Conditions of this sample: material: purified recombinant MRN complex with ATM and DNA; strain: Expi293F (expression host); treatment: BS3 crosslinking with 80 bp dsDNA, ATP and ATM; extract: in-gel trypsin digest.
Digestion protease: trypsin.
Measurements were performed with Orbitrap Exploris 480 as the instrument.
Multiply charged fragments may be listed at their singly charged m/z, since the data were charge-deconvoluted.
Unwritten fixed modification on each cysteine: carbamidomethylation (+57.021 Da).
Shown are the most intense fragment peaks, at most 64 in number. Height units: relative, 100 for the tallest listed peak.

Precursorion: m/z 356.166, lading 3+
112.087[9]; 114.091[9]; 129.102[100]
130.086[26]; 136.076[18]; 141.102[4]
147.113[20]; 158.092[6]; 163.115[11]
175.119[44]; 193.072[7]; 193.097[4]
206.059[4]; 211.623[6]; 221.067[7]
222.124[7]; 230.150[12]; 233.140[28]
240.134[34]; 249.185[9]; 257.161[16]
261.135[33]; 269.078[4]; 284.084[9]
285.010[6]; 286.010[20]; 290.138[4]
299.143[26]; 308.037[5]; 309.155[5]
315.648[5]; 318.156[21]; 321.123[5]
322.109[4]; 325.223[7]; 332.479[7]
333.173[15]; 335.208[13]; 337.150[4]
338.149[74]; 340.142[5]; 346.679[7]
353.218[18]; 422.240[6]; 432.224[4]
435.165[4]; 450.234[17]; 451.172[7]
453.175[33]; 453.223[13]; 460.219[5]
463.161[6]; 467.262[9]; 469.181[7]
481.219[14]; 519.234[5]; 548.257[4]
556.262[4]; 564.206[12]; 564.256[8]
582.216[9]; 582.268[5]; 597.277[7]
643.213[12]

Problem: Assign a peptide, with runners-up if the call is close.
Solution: EKINEDM[Dioxidation]R
Estimated confidence: 90%

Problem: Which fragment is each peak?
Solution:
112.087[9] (imm(R-NH3)); 114.091[9] (none); 129.102[100] (none)
130.086[26] (none); 136.076[18] (none); 141.102[4] (none)
147.113[20] (none); 158.092[6] (y1-NH3); 163.115[11] (none)
175.119[44] (y1); 193.072[7] (none); 193.097[4] (none)
206.059[4] (none); 211.623[6] (none); 221.067[7] (none)
222.124[7] (none); 230.150[12] (a2); 233.140[28] (none)
240.134[34] (b2-H2O); 249.185[9] (none); 257.161[16] (none)
261.135[33] (none); 269.078[4] (none); 284.084[9] (none)
285.010[6] (none); 286.010[20] (none); 290.138[4] (none)
299.143[26] (b5-NH3 2+); 308.037[5] (none); 309.155[5] (none)
315.648[5] (none); 318.156[21] (none); 321.123[5] (y2-NH3)
322.109[4] (none); 325.223[7] (none); 332.479[7] (none)
333.173[15] (none); 335.208[13] (none); 337.150[4] (none)
338.149[74] (y2); 340.142[5] (none); 346.679[7] (none)
353.218[18] (b3-H2O); 422.240[6] (none); 432.224[4] (none)
435.165[4] (y3-H2O); 450.234[17] (none); 451.172[7] (none)
453.175[33] (y3); 453.223[13] (none); 460.219[5] (y7-H2O 2+)
463.161[6] (none); 467.262[9] (b4-H2O); 469.181[7] (none)
481.219[14] (none); 519.234[5] (none); 548.257[4] (none)
556.262[4] (none); 564.206[12] (y4-H2O); 564.256[8] (none)
582.216[9] (y4); 582.268[5] (none); 597.277[7] (b5-NH3)
643.213[12] (none)

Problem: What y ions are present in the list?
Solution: y1, y2, y3 and y4.